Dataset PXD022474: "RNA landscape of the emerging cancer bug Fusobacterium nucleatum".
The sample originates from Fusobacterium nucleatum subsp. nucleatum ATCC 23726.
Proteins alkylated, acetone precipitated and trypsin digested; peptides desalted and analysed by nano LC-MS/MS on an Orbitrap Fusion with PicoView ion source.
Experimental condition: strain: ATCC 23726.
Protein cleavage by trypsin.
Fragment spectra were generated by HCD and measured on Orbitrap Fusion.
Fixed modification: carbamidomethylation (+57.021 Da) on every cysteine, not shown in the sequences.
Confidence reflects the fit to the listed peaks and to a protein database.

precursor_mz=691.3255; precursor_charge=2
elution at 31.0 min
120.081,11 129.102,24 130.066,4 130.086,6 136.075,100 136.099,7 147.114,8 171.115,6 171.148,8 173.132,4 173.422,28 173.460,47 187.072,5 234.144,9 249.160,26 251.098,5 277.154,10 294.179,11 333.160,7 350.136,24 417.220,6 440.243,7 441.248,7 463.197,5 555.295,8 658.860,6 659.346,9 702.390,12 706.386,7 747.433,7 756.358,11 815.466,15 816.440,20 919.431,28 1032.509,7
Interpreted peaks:
mz,ion
136.075,immonium Y
919.431,y7
350.136,b3
129.102,y1-18
294.179,y2
120.081,immonium F
756.358,y6
277.154,y2-17
555.295,y4
147.114,y1
1032.509,y8
441.248,y3
130.086,y1-17
463.197,internal-SNNF
187.072,b2
Ranked matches:
1. ADYIYSNNFFK	99%
Mods: none
Theoretical neutral mass: 1380.6350 Da
Intensity explained: 53%
Backbone bonds with an ion: 8 of 10
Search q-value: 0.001
Peptide ends: one end was not made by the enzyme
Order not fixed by the main ion series: A1-D2, S6-N7